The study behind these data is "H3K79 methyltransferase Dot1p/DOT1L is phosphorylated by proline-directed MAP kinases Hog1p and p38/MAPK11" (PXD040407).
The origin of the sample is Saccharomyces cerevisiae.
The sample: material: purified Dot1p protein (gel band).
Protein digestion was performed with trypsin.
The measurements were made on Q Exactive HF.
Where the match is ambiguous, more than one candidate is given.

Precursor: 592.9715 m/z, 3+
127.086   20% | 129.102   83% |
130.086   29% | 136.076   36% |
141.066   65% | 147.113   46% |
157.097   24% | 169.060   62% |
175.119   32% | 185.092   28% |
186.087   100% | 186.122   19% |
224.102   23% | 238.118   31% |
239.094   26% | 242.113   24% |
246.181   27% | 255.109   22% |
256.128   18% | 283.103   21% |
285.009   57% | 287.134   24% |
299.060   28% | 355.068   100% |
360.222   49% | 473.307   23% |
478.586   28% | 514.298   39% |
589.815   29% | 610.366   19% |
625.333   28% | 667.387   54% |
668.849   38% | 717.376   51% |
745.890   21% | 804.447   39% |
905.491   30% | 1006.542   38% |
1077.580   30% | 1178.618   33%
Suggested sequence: ANTGPSATATTHGHINVK, confident, 99%
Molecular formula: C74H121N25O26
Theoretical neutral mass: 1775.8915 Da
Intensity explained: 67%
Backbone bonds with an ion: 16 of 17
Peaks accounted for: 147.113 = y(1) | 246.181 = y(2) | 360.222 = y(3) | 473.307 = y(4) | 610.366 = y(5) | 667.387 = y(6) | 804.447 = y(7) | 905.491 = y(8) | 1006.542 = y(9) | 1077.580 = y(10) | 1178.618 = y(11) | 589.815 = y(11)++ | 625.333 = y(12)++ | 668.849 = y(13)++ | 717.376 = y(14)++ | 745.890 = y(15)++ | 186.087 = b(2) | 287.134 = b(3) | 129.102 = y(1)-H2O | 130.086 = y(1)-NH3 | 169.060 = b(2)-NH3 | 157.097 = int. PS-CO | 185.092 = int. PS | 224.102 = int. GPS-H2O | 238.118 = int. TGP-H2O | 242.113 = int. GPS | 256.128 = int. TGP